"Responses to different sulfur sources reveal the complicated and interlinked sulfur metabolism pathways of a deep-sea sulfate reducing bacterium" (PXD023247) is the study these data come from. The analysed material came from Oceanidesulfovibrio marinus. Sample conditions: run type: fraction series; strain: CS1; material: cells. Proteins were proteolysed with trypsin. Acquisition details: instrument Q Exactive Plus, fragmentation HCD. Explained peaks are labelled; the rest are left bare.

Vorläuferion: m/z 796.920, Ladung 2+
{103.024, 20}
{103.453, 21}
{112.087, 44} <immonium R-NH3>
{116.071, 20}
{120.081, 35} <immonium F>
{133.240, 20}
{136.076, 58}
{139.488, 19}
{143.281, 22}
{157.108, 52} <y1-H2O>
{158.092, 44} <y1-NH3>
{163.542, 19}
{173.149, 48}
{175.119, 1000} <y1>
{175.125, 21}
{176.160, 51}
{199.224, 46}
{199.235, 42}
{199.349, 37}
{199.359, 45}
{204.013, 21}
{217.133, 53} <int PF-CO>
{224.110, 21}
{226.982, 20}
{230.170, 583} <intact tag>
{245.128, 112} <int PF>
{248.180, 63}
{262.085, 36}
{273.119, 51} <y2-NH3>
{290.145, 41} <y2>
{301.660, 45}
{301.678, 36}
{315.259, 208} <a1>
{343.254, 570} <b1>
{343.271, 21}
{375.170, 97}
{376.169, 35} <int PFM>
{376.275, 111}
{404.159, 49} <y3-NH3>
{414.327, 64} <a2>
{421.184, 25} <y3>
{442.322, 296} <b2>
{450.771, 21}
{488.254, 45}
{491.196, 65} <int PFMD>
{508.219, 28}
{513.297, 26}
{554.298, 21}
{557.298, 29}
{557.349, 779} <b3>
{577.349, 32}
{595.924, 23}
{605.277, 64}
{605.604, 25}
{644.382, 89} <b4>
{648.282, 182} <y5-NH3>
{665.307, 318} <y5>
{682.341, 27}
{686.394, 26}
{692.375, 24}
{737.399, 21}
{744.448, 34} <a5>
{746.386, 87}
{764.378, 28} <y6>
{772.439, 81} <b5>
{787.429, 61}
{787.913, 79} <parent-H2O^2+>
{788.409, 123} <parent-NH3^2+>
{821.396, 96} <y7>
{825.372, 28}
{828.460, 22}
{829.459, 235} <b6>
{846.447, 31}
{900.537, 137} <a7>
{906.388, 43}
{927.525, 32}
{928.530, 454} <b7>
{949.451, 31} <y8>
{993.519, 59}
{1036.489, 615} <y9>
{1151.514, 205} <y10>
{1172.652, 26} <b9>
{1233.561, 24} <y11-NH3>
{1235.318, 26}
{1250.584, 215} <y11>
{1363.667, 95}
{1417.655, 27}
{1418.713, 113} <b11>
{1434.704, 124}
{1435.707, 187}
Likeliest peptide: [TMT6plex]-LVDSQGVPFMDR
Match probability: 0.99
Competing matches: n/a
Mods: a TMT 6/10/11-plex tag on the N-terminus
Chemical formula: C67[13C]4H114N17[15N]O21S
Calculated monoisotopic mass: 1591.8231 Da
Cleavages seen: 10 of 11
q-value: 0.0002
From protein: L-aspartate oxidase (nadB, A0ABX6NBU5)
Protein's organism: Oceanidesulfovibrio marinus
Neutral mass: 1591.825 Da